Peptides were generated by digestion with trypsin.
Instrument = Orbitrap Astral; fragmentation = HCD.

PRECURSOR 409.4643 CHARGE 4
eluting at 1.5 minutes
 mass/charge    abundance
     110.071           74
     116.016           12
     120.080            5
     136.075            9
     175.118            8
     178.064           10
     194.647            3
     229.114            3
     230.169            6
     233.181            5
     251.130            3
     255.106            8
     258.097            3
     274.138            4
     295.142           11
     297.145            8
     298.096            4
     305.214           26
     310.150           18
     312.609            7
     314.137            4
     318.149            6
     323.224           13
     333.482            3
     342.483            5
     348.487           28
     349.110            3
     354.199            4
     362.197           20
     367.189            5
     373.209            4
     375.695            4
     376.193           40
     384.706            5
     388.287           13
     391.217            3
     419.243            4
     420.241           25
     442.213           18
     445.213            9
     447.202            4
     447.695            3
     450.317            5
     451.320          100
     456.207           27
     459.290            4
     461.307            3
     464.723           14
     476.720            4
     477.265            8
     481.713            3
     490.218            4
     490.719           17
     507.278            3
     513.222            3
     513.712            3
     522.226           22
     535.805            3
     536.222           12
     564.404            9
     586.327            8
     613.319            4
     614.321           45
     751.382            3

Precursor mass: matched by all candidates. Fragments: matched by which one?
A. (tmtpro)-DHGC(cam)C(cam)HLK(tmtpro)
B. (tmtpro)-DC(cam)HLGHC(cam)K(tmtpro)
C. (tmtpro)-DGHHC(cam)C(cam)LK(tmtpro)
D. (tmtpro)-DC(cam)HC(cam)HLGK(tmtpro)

C = (tmtpro)-DGHHC(cam)C(cam)LK(tmtpro). Matches among the b and y ions: 5 for A, 2 for B, 10 for C and 2 for D.

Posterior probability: 99%
Explained peaks:
110.071	immonium H
251.130	b4+++
298.096	internal-HC(cam)
305.214	cleaved tag
367.189	b4-H2O++
376.193	b4++
420.241	b1+
447.202	b5-H2O++
451.320	y1+
456.207	b5++
477.265	b2+
536.222	b6++
564.404	y2+
586.327	a3+
614.321	b3+
751.382	b4+